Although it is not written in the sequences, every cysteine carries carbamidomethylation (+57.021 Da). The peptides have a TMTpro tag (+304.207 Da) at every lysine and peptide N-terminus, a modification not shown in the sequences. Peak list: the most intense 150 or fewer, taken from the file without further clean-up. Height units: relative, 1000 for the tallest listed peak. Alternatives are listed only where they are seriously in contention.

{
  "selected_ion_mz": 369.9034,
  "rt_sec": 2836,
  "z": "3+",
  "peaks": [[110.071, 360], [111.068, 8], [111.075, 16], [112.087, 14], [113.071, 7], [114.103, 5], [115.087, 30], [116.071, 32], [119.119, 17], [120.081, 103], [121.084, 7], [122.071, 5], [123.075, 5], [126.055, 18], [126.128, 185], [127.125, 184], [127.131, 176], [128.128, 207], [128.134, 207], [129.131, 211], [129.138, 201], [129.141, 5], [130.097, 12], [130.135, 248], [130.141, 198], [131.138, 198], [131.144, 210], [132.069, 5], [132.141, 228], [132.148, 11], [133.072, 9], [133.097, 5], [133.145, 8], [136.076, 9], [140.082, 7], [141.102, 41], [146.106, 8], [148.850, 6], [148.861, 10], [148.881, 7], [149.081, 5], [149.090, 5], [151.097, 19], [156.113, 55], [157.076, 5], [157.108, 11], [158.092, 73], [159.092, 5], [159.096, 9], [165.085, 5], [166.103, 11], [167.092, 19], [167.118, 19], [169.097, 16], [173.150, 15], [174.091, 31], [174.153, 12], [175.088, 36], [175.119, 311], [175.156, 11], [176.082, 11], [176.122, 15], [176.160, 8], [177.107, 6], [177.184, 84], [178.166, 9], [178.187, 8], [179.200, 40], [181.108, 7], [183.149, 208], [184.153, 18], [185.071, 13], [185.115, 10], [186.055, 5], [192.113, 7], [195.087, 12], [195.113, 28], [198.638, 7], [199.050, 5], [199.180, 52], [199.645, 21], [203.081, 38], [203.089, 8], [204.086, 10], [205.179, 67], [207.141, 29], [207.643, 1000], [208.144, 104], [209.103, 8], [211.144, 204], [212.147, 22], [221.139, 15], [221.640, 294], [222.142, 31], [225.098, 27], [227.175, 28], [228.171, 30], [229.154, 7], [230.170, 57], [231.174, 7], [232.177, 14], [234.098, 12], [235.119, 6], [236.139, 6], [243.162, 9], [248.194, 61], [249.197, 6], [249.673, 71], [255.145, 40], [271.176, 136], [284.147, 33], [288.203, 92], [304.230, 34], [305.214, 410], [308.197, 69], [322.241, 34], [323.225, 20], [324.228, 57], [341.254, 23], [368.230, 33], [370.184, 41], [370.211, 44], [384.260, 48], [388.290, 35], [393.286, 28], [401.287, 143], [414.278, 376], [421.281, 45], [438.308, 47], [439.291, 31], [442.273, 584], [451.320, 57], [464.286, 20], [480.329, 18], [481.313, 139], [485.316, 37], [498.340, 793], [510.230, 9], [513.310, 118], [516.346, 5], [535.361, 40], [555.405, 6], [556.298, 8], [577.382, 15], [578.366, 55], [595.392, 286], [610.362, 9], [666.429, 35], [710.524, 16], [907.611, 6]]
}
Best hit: HAPPLLR (prob. 99%)
Theoretical neutral mass: 1106.6885 Da | Explained intensity: 73% | Bonds covered: 6 of 6 | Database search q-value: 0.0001 | Protein: Protein PRRC2A (Prrc2a, Q7TSC1) | Protein positions: 772-778 | Precursor neutral mass: 1106.688 Da | Residues the ladder does not order: none
Peaks accounted for:
175.12  y(1)
288.20  y(2)
401.29  y(3)
498.34  y(4)
249.67  y(4)^2
595.39  y(5)
666.43  y(6)
442.27  b(1)
221.64  b(1)^2
513.31  b(2)
610.36  b(3)
157.11  y(1)-H2O
158.09  y(1)-NH3
271.18  y(2)-NH3
384.26  y(3)-NH3
480.33  y(4)-H2O
481.31  y(4)-NH3
578.37  y(5)-NH3
414.28  a(1)
485.32  a(2)
141.10  AP-CO internal
167.12  PP-CO internal
169.10  AP internal
183.15  PL-CO internal
195.11  PP internal
199.18  LL-CO internal
211.14  PL internal
227.18  LL internal
308.20  PPL internal
324.23  PLL internal
421.28  PPLL internal
110.07  immonium H
112.09  immonium R-NH3
305.21  intact tag
126.13  reporter
127.13  reporter
127.13  reporter
128.13  reporter
128.13  reporter
129.13  reporter
129.14  reporter
129.14  reporter
130.14  reporter
130.14  reporter
131.14  reporter
131.14  reporter
132.14  reporter
132.15  reporter
133.15  reporter
111.08  immonium H isotope
159.10  y(1)-NH3 isotope
176.12  y(1) isotope
184.15  PL-CO internal isotope
212.15  PL internal isotope
222.14  b(1)^2 isotope

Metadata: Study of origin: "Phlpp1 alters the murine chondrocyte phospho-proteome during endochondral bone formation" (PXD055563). Sample: Mus musculus. Sample conditions: material: chondrocytes; extract: total protein (unenriched); fraction: 08. The digesting enzyme was trypsin. MS/MS acquired on Orbitrap Fusion Lumos.